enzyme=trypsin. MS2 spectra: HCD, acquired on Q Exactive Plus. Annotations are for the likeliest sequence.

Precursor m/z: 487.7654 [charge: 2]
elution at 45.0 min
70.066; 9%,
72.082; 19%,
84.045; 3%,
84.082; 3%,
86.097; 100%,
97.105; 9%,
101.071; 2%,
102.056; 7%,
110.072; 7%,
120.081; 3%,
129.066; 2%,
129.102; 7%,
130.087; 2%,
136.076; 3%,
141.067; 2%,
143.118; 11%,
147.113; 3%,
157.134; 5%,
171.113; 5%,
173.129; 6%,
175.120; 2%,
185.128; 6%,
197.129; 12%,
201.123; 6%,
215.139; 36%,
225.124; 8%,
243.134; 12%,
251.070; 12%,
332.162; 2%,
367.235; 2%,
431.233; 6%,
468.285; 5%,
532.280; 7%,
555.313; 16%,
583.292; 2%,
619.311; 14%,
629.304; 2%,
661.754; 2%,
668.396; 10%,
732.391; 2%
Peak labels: 185.128 -> y1, 332.162 -> y2, 431.233 -> y3, 532.280 -> y4, 619.311 -> y5, 732.391 -> y6, 243.134 -> b2, 367.235 -> y3-CH4SO, 555.313 -> y5-CH4SO, 668.396 -> y6-CH4SO, 225.124 -> b2-H2O, 102.056 -> a1, 215.139 -> a2, 173.129 -> LS-CO internal, 201.123 -> LS internal, 72.082 -> immonium V, 84.045 -> immonium E-H2O, 86.097 -> immonium L/I
Putative peptide: ELLSTVM[+15.9949]R[+10.0083]
How sure: 0.99
Modified residues: oxidation on M7 and a heavy SILAC label on R8 | Theoretical neutral mass: 973.5142 Da | Precursor mass error: +2.1 ppm | Bonds covered: 6 of 7 | Neutral mass: 973.516 Da